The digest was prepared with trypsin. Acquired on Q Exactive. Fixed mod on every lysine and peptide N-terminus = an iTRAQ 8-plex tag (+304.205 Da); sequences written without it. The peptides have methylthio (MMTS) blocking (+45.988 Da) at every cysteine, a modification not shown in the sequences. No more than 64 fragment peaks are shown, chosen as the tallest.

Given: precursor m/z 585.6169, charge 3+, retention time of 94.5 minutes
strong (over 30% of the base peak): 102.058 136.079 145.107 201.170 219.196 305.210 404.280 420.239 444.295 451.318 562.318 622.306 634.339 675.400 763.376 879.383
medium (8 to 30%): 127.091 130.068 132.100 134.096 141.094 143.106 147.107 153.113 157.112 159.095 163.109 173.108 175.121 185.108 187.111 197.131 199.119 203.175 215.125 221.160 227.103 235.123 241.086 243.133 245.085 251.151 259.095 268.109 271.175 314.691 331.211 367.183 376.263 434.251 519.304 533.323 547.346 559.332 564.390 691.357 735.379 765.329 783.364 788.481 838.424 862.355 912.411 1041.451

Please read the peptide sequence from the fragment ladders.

At charge 3+, a precursor m/z of 585.6169 gives a neutral mass of 1753.829 Da.

y ions, from the C-terminus, starting at water plus a proton (19.018):
y1 175.121: +156.103 = R
y(n) 331.211: +156.090 = a gap that may be R, or G + V (this step gives no order)
y(n) 444.295: +113.084 = L/I
y(n) 765.329: +321.034 = a gap, not read here
y(n) 879.383: +114.054 = N
End of the y ladder to MH+: 875.45 = a gap, not read here

Reading from the N-terminal end, the b series starts at a proton (1.007):
b1 420.239: +419.232 = D with the terminal +304.21
b2 519.304: +99.065 = V
b3 634.339: +115.035 = D
b4 763.376: +129.037 = E

b 763.376 plus y 879.383 differs from the neutral mass plus two protons by 113.08 = L/I

Combined: DVDELN[321.034 Da]L[156.090 Da]R. These steps give only the mass of each gap. L = Leu or Ile.

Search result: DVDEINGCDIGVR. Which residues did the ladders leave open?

321.034 Da is GC(+45.99)D, whose residues add up to 321.045.
156.090 Da is GV, whose residues add up to 156.090.
Calculated mass 1753.828 Da; observed 1753.829 Da.

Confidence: 99%
Peak identities: y1 175.12 | y3 331.21 | y4 444.30 | y7 765.33 | y8 879.38 | b1 420.24 | b2 519.30 | b3 634.34 | b4 763.38 | y8-NH3 862.36 | a4 735.38